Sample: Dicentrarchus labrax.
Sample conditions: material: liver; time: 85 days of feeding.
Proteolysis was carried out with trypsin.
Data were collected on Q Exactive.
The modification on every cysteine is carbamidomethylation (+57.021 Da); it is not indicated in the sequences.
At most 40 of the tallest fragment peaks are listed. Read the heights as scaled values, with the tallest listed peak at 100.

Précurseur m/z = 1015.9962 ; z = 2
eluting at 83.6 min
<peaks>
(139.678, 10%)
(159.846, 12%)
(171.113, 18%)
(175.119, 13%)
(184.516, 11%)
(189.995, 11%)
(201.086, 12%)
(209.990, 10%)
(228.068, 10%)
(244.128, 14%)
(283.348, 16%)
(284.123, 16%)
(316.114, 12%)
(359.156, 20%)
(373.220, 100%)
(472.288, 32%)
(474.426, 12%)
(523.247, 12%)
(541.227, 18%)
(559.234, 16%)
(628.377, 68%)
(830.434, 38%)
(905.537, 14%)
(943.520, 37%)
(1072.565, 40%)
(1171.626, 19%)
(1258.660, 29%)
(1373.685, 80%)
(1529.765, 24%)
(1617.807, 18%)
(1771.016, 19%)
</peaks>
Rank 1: VAEDSGVDSVELSDGVVPTR - confident, 99%
Chemical formula: C84H139N23O35 | Bond coverage: 13 of 19 | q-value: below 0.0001 | From protein: P-type phospholipid transporter (LOC127354138, A0A8C4HAU3) | Protein positions: 1269-1288 | Observed mass: 2029.978 Da
Fragment assignments: 171.113 [b2], 175.119 [y1], 201.086 [int. AE], 244.128 [int. SGV], 316.114 [int. AED], 359.156 [int. DSGV], 373.220 [y3], 472.288 [y4], 541.227 [b6-H2O], 559.234 [b6], 628.377 [y6], 830.434 [y8], 943.520 [y9], 1072.565 [y10], 1171.626 [y11], 1258.660 [y12], 1373.685 [y13], 1529.765 [y15]